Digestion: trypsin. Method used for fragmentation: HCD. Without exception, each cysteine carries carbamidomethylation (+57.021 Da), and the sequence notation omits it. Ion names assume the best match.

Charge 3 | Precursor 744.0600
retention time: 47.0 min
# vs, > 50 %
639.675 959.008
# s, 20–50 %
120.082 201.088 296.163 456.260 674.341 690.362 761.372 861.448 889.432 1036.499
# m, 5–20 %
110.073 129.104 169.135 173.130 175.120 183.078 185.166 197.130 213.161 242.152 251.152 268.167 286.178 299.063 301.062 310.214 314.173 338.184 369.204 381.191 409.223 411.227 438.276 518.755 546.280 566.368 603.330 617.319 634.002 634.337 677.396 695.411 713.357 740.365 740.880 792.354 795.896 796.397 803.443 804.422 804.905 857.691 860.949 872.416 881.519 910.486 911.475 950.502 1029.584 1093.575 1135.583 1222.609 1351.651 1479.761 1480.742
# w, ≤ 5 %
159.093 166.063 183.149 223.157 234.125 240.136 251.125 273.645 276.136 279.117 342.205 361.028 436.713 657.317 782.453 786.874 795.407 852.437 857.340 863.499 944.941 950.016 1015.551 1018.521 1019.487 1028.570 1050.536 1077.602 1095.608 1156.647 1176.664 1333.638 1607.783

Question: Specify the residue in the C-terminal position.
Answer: Arginine, i.e. R.

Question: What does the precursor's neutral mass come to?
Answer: Mass (neutral) 2229.158 Da, computed as (m/z − 1.00728) × 3.

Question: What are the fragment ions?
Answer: 110.073 = imm H, 120.082 = imm F, 169.135 = internal PV-CO, 175.120 = y1, 183.078 = b2-H2O, 185.166 = internal VL-CO, 197.130 = internal PV, 201.088 = b2, 213.161 = internal VL, 242.152 = internal LQ, 273.645 = y4++, 276.136 = internal FQ, 286.178 = a3, 296.163 = b3-H2O, 310.214 = internal LPV, 314.173 = b3, 338.184 = y2, 381.191 = y7++, 409.223 = y3, 411.227 = b4, 436.713 = y8-NH3++, 438.276 = internal PVLQ, 518.755 = y9++, 546.280 = y4, 566.368 = internal PVLQK, 617.319 = y5, 639.675 = y17+++, 657.317 = y6-NH3, 674.341 = y6, 695.411 = internal PVLQKE, 761.372 = y7, 795.407 = y14-H2O++, 795.896 = y14-NH3++, 796.397 = y14-NH3++ iso1, 852.437 = y15-NH3++, 860.949 = y15++, 861.448 = y15++ iso1, 872.416 = y8-NH3, 889.432 = y8, 910.486 = y16++, 911.475 = b17++, 950.502 = y17-NH3++, 959.008 = y17++, 1015.551 = y18++, 1019.487 = y9-NH3, 1036.499 = y9, 1077.602 = b10-H2O, 1095.608 = b10, 1135.583 = y10, 1176.664 = b11-H2O, 1222.609 = y11, 1333.638 = y12-H2O, 1351.651 = y12

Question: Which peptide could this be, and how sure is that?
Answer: [+42.0106]-ASLPVLQKESVFQSGAHAYR
P(correct): 0.90